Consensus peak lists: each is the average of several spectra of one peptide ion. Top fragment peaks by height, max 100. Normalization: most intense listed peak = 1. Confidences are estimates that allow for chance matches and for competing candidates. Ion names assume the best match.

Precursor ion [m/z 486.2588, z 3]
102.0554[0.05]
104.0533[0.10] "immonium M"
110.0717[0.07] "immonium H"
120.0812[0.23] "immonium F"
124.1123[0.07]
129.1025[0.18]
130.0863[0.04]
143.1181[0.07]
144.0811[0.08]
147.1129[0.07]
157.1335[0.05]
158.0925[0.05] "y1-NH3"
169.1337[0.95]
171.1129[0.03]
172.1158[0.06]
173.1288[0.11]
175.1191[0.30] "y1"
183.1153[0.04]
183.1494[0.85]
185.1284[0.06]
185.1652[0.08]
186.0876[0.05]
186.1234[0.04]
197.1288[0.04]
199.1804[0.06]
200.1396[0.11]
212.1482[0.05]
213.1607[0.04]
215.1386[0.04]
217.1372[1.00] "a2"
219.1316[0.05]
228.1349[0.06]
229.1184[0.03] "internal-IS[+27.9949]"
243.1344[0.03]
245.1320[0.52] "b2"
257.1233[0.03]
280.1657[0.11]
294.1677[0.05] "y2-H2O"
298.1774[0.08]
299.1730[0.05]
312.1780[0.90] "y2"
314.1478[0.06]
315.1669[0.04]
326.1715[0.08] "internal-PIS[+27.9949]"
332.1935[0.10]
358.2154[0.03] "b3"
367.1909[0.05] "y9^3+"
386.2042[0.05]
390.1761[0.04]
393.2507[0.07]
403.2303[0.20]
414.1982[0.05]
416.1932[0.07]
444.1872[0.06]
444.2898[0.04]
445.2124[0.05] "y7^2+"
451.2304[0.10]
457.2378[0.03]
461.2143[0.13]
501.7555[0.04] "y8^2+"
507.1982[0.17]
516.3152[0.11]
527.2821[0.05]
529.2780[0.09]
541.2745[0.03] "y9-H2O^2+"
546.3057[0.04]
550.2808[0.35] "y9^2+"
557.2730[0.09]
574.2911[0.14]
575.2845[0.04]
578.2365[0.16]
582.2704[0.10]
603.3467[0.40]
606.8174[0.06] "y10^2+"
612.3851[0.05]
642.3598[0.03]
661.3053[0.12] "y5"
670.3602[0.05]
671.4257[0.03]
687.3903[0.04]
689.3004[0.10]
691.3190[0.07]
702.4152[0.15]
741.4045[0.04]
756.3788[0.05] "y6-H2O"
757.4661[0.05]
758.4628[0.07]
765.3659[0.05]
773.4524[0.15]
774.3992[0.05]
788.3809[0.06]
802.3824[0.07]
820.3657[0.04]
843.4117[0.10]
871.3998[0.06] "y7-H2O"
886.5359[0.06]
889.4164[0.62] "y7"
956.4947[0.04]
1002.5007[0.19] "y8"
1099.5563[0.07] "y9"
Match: LMLPIS[+27.9949]LSFDHR
Est. probability: 0.80
Lower-ranked matches: LMLPISLS[+27.9949]FDHR [0.15]
These differ only in where the modification sits.
Protein match: Dihydrolipoyllysine-residue acetyltransferase component of pyruvate dehydrogenase complex (aceF, P06959); Protein's organism: Escherichia coli

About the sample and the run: The sample under study is from Escherichia coli. MS2 fragmentation method: HCD.